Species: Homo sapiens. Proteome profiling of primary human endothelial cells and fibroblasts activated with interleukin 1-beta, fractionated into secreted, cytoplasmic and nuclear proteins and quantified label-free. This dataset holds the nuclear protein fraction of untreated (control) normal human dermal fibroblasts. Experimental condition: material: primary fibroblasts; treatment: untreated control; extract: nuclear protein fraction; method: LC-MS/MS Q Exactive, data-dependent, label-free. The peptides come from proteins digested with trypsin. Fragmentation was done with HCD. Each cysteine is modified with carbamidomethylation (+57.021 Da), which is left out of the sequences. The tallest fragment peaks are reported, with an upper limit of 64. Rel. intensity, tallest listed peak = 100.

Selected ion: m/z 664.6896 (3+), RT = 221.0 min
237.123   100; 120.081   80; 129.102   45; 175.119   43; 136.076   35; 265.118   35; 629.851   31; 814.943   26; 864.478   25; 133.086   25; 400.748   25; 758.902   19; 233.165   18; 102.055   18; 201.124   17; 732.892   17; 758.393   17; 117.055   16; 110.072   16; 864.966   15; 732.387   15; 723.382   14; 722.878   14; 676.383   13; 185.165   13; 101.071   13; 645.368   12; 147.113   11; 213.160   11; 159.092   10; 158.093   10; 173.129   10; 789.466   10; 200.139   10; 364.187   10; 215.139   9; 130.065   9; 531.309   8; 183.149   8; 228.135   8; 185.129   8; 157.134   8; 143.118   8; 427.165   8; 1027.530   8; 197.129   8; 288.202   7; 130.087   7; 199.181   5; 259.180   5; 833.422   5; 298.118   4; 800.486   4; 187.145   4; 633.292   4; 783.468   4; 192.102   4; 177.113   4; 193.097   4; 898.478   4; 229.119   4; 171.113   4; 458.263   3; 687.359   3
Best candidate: TYVLAADTLEDLRGWLR
Conf.: 99%
Modified residues: none
Precursor mass error: -0.3 ppm
Source protein: Pleckstrin homology domain-containing family A member 4 (PLEKHA4, Q9H4M7)
Residues: 130-146
Measured neutral mass: 1991.047 Da
Order not fixed by the main ion series: T1-Y2, T8-E10, L12-R13, G14-W15
Assigned peaks: immonium E 102.055; immonium Y 136.076; internal LA-CO 157.134; y1-NH3 158.093; immonium W 159.092; y1 175.119; internal LA 185.129; internal VL-CO 185.165; internal TL-CO 187.145; internal TL-H2O 197.129; internal DL-CO 201.124; internal VL 213.160; internal TL 215.139; internal DL 229.119; a2 237.123; b2 265.118; y2 288.202; b3 364.187; y6²⁺ 400.748; y7²⁺ 458.263; y4 531.309; y10²⁺ 629.851; y11²⁺ 687.359; y12²⁺ 722.878; y12²⁺ M+1 723.382; y13²⁺ 758.393; y13²⁺ M+1 758.902; y6-NH3 783.468; y6 800.486; y14²⁺ 814.943; y15²⁺ 864.478; y7-NH3 898.478; y8-NH3 1027.530